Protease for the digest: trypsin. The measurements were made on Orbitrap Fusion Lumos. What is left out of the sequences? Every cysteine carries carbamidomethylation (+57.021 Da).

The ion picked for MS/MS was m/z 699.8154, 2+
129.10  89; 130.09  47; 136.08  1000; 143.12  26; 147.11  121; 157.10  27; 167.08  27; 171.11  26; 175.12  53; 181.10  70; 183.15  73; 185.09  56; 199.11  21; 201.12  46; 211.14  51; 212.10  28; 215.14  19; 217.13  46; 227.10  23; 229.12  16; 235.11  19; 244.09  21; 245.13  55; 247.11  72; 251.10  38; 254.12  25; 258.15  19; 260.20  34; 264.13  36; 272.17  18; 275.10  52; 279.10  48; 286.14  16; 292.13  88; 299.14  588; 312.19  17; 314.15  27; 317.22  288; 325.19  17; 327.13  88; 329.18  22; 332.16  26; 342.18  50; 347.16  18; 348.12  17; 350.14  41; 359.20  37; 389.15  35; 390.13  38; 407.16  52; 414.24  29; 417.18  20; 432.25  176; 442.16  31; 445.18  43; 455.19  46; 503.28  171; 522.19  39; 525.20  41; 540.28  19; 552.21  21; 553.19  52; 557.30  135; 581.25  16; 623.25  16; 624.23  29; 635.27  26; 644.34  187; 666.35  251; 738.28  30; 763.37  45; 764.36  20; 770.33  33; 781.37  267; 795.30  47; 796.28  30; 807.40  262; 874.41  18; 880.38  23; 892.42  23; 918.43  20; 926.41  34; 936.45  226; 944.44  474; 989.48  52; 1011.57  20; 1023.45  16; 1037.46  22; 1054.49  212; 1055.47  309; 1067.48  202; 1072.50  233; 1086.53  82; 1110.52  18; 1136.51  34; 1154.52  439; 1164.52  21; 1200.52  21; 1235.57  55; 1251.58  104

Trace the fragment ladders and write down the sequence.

Precursor m/z 699.8154 at 2+ works out to 1397.616 Da neutral mass.

y ladder (C-terminus first), start = water + proton (19.018):
y1 147.11: +128.09 = K
y2 260.20: +113.09 = L/I
y3 317.22: +57.02 = G
y4 432.25: +115.03 = D
y5 503.28: +71.03 = A
y6 666.35: +163.07 = Y
y7 781.37: +115.02 = D
y8 944.44: +163.07 = Y
y9 1072.50: +128.06 = Q
y10 1235.57: +163.07 = Y
Step from the last y ion to MH+: 163.05 = Y

With a proton (1.007) as the starting point, the b ladder from the N-terminus reads:
b2 327.13: +326.12 = maybe Y + Y
b3 455.19: +128.06 = Q

So the match is YYQYDYADGLK, and its mass works out to 1397.614 Da. The steps do not tell L from I, so the letters chosen there are not shown by the ladders.

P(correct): 99%
Peak labels:
| m/z | ion |
|---|---|
| 136.08 | immonium Y |
| 299.14 | a2 |
| 944.44 | y8 |
| 1055.47 | y9-NH3 |
| 317.22 | y3 |
| 781.37 | y7 |
| 666.35 | y6 |
| 1072.50 | y9 |
| 1054.49 | y9-H2O |
| 432.25 | y4 |
| 503.28 | y5 |
| 147.11 | y1 |
| 129.10 | y1-H2O |
| 292.13 | int YQ |
| 327.13 | b2 |
| 1235.57 | y10 |
| 407.16 | int QYD |
| 279.10 | int YD |
| 130.09 | y1-NH3 |
| 455.19 | b3 |
| 763.37 | y7-H2O |
| 350.14 | int DYA |
| 251.10 | int YD-CO |
| 264.13 | int YQ-CO |
| 260.20 | y2 |
| 442.16 | int YDY |
| 414.24 | y4-H2O |
| 171.11 | int GL |
| 143.12 | int GL-CO |
| 244.09 | int ADG |
| 235.11 | int YA |
| 286.14 | int DGL |